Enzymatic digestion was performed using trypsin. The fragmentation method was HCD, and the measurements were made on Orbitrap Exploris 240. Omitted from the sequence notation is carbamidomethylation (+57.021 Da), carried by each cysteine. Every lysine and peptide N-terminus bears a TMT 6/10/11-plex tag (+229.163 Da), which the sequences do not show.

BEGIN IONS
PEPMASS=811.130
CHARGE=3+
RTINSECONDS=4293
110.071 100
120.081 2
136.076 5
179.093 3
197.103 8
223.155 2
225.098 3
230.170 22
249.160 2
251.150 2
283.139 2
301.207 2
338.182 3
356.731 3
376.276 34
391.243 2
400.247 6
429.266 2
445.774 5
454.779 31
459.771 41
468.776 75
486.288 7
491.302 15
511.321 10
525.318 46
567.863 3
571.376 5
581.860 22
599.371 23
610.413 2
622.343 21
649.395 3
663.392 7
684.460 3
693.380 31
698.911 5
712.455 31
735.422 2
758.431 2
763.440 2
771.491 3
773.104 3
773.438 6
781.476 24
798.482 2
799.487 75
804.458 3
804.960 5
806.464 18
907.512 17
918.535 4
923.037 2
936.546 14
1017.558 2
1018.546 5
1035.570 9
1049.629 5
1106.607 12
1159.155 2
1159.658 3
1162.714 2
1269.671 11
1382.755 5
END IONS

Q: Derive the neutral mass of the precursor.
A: By the relation M = (m/z − 1.00728) × 3, M is 2430.368 Da.

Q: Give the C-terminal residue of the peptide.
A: Lysine, symbol K.

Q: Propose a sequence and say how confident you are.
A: AQGLISHIIYAQTLAMDK
How sure: almost certain, 99%

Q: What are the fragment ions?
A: 110.07 -> imm(H) | 799.49 -> b6 | 468.78 -> b7 2+ | 525.32 -> b8 2+ | 459.77 -> b7-H2O 2+ | 376.28 -> y1 | 693.38 -> y4 | 712.46 -> b5 | 781.48 -> b6-H2O | 599.37 -> b4 | 230.17 -> whole tag | 581.86 -> b9 2+ | 622.34 -> y3 | 806.46 -> y5 | 907.51 -> y6 | 491.30 -> y2 | 936.55 -> b7 | 1106.61 -> y8 | 1269.67 -> y9 | 1035.57 -> y7 | 197.10 -> SH-CO internal | 663.39 -> b10 2+ | 486.29 -> b3 | 1382.76 -> y10 | 136.08 -> imm(Y) | 698.91 -> b11 2+ | 571.38 -> a4 | 1049.63 -> b8 | 804.96 -> b13-H2O 2+ isotope | 1018.55 -> y7-NH3 | 918.54 -> b7-H2O | 684.46 -> a5 | 804.46 -> b13-H2O 2+ | 338.18 -> ISH internal | 225.10 -> SH internal | 771.49 -> a6 | 301.21 -> b1 | 1162.71 -> b9 | 223.16 -> HI-CO internal | 1017.56 -> y7-H2O | 251.15 -> HI internal | 429.27 -> b2

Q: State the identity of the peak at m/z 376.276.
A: m/z 376.276, ion y1, the last residue (K), charge 1+.